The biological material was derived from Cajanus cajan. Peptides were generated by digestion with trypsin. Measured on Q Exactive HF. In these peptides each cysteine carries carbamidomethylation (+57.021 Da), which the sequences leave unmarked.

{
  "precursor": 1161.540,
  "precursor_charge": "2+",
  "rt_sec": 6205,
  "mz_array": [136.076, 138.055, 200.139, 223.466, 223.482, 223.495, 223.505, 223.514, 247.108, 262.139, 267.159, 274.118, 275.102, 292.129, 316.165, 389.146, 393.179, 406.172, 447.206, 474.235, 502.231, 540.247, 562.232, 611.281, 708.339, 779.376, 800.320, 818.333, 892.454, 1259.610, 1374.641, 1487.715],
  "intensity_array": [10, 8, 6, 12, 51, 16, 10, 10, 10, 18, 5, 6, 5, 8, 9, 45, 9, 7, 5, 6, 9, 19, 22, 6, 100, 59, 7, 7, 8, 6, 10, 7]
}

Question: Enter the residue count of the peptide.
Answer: Its length is 20 residues.

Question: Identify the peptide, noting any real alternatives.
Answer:
  QYNLDNSIDGFYIAPAFMDK (confident)

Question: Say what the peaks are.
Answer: y2 = 262.139, y3 = 393.179, y4 = 540.247, y5 = 611.281, y6 = 708.339, y7 = 779.376, y8 = 892.454, y11 = 1259.610, y12 = 1374.641, y13 = 1487.715, b2 = 292.129, b3 = 406.172, b2-H2O = 274.118, b2-NH3 = 275.102, b3-NH3 = 389.146, b4-NH3 = 502.231, b7-NH3 = 818.333, internal-PAF = 316.165, internal-PAFM = 447.206, internal-PAFMD = 562.232, immonium Y = 136.076

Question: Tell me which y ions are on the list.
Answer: y2, y3, y4, y5, y6, y7, y8, y11, y12 and y13.

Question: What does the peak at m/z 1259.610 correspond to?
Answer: m/z 1259.610 is assigned as y11, that is, the last 11 residues (GFYIAPAFMDK), charge 1+.

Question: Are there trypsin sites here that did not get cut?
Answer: None present.

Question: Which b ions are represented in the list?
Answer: b2 and b3.